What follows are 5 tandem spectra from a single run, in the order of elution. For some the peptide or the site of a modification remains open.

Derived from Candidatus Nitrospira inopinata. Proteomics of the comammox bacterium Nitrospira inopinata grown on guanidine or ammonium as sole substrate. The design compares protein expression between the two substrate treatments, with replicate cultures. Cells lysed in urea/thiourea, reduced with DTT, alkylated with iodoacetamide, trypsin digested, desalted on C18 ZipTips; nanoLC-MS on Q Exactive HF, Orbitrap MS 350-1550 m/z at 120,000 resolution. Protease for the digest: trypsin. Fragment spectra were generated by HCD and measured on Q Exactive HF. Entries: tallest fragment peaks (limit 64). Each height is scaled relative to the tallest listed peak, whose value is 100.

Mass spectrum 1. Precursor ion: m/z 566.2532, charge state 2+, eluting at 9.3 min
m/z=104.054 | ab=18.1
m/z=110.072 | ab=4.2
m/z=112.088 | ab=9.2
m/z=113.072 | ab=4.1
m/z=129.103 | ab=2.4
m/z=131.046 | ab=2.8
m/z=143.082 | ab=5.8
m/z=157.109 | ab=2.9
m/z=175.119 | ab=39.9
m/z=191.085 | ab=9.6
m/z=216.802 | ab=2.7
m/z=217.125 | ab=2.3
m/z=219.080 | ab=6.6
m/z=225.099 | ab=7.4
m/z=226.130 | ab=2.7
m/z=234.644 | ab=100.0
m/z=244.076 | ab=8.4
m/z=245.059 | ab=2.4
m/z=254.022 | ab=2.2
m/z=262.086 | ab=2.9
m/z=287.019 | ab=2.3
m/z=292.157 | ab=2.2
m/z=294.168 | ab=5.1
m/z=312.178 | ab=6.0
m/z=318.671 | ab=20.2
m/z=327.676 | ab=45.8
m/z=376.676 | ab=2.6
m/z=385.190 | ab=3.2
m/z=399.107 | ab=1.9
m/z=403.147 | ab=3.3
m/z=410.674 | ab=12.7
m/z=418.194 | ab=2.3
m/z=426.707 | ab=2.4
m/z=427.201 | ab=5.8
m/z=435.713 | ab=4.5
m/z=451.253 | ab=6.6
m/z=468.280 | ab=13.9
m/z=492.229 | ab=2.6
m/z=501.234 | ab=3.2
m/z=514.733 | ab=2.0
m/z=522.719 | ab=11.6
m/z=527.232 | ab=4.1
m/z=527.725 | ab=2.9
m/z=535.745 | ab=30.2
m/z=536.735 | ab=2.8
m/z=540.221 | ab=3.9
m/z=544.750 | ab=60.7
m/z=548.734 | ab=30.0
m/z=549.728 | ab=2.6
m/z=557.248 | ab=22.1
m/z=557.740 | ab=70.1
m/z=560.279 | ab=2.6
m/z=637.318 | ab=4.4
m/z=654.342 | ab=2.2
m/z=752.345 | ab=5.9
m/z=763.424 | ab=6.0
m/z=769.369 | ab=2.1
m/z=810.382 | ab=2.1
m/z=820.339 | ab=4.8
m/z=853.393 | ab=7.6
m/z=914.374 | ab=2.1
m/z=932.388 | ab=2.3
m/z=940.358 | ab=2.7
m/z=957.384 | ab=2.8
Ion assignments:
| m/z | ion |
|---|---|
| 175.119 | y1 +R |
| 468.280 | y3 +HR |
| 292.157 | y4++ +D |
| 654.342 | y5 +A |
| 327.676 | y5++ |
| 769.369 | y6 +D |
| 385.190 | y6++ |
| 435.713 | y7++ +T |
| 501.234 | y8++ +M |
| 131.046 | b1 +[Carbamyl]-S |
| 262.086 | b2 +M |
| 957.384 | b8 |
| 157.109 | y1-H2O |
| 451.253 | y3-NH3 |
| 637.318 | y5-NH3 |
| 318.671 | y5-H2O++ |
| 752.345 | y6-NH3 |
| 376.676 | y6-NH3++ |
| 853.393 | y7-NH3 |
| 426.707 | y7-H2O++ |
| 427.201 | y7-NH3++ |
| 492.229 | y8-H2O++ |
| 244.076 | b2-H2O |
| 940.358 | b8-NH3 |
| 557.248 | precursor-H2O++ |
| 557.740 | precursor-NH3++ |
| 294.168 | internal-HR |
| 403.147 | internal-TDAD |
| 104.054 | M immonium |
| 110.072 | H immonium |
| 112.088 | R-NH3 immonium |
Putative IDs:
1) [Carbamyl]-SMTDADHRR (confidence 0.85)
Formula: C42H70N18O17S; Error: +2.8 ppm; Explained intensity: 49%

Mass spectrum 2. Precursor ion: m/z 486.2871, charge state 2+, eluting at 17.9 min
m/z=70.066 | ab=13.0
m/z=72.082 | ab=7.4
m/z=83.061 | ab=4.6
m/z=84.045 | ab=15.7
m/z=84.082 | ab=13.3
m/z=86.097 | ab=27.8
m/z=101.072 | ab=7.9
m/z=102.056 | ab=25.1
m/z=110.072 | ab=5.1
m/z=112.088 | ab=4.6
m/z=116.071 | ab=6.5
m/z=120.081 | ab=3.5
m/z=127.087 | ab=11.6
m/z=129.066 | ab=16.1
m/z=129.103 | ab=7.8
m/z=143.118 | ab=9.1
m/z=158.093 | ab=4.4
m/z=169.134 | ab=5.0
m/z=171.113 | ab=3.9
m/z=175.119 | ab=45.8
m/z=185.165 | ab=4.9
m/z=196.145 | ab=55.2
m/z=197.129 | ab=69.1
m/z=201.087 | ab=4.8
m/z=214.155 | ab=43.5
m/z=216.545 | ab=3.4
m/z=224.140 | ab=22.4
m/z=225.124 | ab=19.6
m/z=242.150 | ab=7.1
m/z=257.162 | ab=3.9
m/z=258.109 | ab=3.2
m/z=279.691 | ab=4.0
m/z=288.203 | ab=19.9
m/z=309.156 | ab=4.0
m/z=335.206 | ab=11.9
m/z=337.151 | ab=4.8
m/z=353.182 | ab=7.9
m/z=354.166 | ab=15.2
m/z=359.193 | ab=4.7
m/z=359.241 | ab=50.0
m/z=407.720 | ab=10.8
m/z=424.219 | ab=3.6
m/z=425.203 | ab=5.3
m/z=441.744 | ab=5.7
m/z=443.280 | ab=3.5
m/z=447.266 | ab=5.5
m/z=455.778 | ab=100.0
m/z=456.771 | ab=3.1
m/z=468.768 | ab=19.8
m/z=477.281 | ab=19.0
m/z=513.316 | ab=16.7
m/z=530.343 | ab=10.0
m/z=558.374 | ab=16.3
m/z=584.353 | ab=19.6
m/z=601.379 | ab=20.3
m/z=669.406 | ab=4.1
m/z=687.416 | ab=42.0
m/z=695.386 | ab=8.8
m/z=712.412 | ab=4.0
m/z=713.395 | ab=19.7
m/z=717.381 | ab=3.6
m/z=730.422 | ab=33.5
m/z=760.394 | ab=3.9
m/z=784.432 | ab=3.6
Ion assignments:
| m/z | ion |
|---|---|
| 175.119 | y1 +R |
| 288.203 | y2 +L |
| 359.241 | y3 +A |
| 530.343 | y4 +K[Carbamyl] |
| 601.379 | y5 +A |
| 730.422 | y6 +E |
| 242.150 | b2 +QI |
| 158.093 | y1-NH3 |
| 513.316 | y4-NH3 |
| 257.162 | y4-NH3++ |
| 584.353 | y5-NH3 |
| 712.412 | y6-H2O |
| 713.395 | y6-NH3 |
| 224.140 | b2-H2O |
| 225.124 | b2-NH3 |
| 353.182 | b3-H2O |
| 354.166 | b3-NH3 |
| 424.219 | b4-H2O |
| 425.203 | b4-NH3 |
| 101.072 | a1 |
| 214.155 | a2 |
| 477.281 | precursor-H2O++ |
| 201.087 | internal-EA |
| 84.045 | E-H2O immonium |
| 86.097 | L/I immonium |
| 102.056 | E immonium |
| 112.088 | R-NH3 immonium |
Putative IDs:
1) QIEAK[Carbamyl]ALR (confidence 0.90)
Formula: C41H74N14O13; Error: +3.8 ppm; Explained intensity: 49%

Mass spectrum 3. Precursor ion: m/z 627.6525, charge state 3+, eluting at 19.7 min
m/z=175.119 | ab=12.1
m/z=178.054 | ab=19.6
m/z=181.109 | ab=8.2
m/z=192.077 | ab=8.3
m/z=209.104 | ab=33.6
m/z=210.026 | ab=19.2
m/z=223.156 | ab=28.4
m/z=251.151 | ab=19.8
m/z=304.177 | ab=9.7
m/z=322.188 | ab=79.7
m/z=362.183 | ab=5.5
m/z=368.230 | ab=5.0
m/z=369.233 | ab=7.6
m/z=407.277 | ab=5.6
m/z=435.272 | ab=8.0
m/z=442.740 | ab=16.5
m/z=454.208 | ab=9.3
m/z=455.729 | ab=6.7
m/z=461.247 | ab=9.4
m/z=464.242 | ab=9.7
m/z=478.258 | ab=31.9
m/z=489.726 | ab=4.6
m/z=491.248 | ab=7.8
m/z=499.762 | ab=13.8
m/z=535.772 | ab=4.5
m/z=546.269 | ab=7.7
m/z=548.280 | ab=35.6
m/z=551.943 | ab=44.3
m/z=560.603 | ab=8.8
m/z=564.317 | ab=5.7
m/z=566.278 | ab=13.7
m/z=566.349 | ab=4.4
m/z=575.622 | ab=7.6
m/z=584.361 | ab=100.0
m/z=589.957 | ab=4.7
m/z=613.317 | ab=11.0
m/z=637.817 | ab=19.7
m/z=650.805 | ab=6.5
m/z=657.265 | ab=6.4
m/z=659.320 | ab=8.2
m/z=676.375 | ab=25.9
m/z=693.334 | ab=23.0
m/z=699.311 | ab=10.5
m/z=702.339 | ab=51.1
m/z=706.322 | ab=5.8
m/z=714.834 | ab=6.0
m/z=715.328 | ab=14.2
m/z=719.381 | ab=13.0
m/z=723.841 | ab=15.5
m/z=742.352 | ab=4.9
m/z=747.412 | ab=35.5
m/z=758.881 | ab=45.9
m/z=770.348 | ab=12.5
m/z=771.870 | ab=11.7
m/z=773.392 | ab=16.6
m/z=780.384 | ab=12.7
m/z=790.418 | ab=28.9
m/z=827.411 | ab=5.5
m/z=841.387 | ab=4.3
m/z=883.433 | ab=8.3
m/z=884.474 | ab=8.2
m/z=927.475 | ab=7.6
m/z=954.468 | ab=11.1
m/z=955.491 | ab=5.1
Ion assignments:
| m/z | ion |
|---|---|
| 175.119 | y1 +R |
| 461.247 | y4 +AQS |
| 548.280 | y5 +S |
| 719.381 | y6 +K[Carbamyl] |
| 790.418 | y7 +A |
| 927.475 | y8 +H |
| 464.242 | y8++ |
| 499.762 | y9++ +A |
| 659.320 | y12++ +GFD |
| 723.841 | y13++ +E |
| 780.384 | y14++ +I |
| 566.278 | y15+++ +H |
| 589.957 | y16+++ +A |
| 322.188 | b3 +LAH |
| 435.272 | b4 +I |
| 564.317 | b5 +E |
| 883.433 | b8 +GFD |
| 954.468 | b9 +A |
| 546.269 | b10++ +H |
| 773.392 | y7-NH3 |
| 455.729 | y8-NH3++ |
| 491.248 | y9-NH3++ |
| 650.805 | y12-NH3++ |
| 714.834 | y13-H2O++ |
| 715.328 | y13-NH3++ |
| 771.870 | y14-NH3++ |
| 304.177 | b3-H2O |
| 407.277 | a4 |
Putative IDs:
1) LAHIEGFDAHAK[Carbamyl]SAQSR (confidence 0.85)
Formula: C80H125N27O26; Error: +3.6 ppm; Explained intensity: 37%

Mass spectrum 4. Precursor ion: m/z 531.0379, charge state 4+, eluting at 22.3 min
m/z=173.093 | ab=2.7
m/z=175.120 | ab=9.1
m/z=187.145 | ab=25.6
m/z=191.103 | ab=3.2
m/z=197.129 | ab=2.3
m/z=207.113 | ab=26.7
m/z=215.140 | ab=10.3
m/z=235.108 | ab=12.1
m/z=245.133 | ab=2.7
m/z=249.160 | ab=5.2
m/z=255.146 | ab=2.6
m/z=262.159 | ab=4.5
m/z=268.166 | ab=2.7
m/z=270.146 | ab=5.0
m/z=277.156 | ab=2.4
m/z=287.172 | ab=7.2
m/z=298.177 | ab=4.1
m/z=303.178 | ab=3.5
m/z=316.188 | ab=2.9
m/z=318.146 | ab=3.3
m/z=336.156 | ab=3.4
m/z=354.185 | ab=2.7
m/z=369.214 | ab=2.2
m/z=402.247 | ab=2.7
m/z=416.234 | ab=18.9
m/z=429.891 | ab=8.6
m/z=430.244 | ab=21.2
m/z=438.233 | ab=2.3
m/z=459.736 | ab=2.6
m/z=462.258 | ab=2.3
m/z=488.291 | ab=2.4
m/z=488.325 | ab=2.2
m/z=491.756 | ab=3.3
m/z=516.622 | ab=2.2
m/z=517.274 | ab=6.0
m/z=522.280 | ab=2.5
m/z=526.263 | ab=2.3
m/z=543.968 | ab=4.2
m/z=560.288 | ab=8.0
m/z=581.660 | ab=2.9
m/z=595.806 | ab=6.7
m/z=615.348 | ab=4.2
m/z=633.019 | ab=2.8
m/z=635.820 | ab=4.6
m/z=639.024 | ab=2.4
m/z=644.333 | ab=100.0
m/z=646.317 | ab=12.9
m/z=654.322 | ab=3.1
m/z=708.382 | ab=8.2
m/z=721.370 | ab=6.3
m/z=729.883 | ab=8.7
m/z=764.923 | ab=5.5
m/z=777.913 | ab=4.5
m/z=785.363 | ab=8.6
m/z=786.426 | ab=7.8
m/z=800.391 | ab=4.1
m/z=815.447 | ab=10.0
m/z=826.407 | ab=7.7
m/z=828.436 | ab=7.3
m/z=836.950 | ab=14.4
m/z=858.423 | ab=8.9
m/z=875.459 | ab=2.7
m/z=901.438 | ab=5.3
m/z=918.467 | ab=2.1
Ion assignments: nothing assigned
Putative IDs: no confident match

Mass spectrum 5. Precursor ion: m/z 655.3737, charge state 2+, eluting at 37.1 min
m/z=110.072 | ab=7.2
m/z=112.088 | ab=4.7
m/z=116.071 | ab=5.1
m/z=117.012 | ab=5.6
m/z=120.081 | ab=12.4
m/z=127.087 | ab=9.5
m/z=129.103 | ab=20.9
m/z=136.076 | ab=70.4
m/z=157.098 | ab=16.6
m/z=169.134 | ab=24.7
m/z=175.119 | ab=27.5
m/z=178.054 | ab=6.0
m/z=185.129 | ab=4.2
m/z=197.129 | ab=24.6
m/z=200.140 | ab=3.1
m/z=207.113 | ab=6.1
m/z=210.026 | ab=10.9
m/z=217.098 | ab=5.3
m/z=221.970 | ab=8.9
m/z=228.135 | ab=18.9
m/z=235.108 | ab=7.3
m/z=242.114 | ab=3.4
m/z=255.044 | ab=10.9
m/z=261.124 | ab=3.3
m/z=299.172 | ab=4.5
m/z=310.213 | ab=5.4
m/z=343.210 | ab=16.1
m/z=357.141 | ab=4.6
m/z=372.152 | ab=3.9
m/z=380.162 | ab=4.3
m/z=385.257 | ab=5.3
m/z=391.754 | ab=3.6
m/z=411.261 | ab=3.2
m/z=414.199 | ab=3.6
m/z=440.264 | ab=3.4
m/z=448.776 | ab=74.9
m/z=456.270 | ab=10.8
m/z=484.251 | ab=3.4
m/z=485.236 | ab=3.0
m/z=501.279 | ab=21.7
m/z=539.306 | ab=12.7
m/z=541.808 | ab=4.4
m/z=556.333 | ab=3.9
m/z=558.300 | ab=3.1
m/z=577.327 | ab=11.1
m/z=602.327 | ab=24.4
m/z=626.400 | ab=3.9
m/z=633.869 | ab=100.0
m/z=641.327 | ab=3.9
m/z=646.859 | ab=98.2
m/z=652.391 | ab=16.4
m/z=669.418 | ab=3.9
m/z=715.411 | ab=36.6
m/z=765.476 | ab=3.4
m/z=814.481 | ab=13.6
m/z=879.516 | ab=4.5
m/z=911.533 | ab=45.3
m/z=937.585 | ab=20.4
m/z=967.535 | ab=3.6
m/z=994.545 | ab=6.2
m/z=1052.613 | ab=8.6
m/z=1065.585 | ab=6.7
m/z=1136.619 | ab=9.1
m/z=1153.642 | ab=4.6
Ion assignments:
| m/z | ion |
|---|---|
| 175.119 | y1 +R |
| 343.210 | y3 +PA |
| 556.333 | y5 +GR |
| 669.418 | y6 +L |
| 391.754 | y7++ +I |
| 448.776 | y8++ +N |
| 541.808 | y10++ +AD |
| 1153.642 | y11 +A |
| 577.327 | y11++ |
| 157.098 | b1 +[Carbamyl]-I |
| 228.135 | b2 +A |
| 299.172 | b3 +A |
| 414.199 | b4 +D |
| 641.327 | b6 +NI |
| 967.535 | b9 +LGR |
| 539.306 | y5-NH3 |
| 652.391 | y6-NH3 |
| 765.476 | y7-NH3 |
| 879.516 | y8-NH3 |
| 440.264 | y8-NH3++ |
| 994.545 | y9-NH3 |
| 1065.585 | y10-NH3 |
| 1136.619 | y11-NH3 |
| 129.103 | a1 |
| 200.140 | a2 |
| 646.859 | precursor-NH3++ |
| 372.152 | internal-AADN |
| 112.088 | R-NH3 immonium |
Putative IDs:
1) [Carbamyl]-IAADNILGRPAR (confidence 0.85)
Formula: C55H96N20O17; Error: +5.0 ppm; Explained intensity: 42%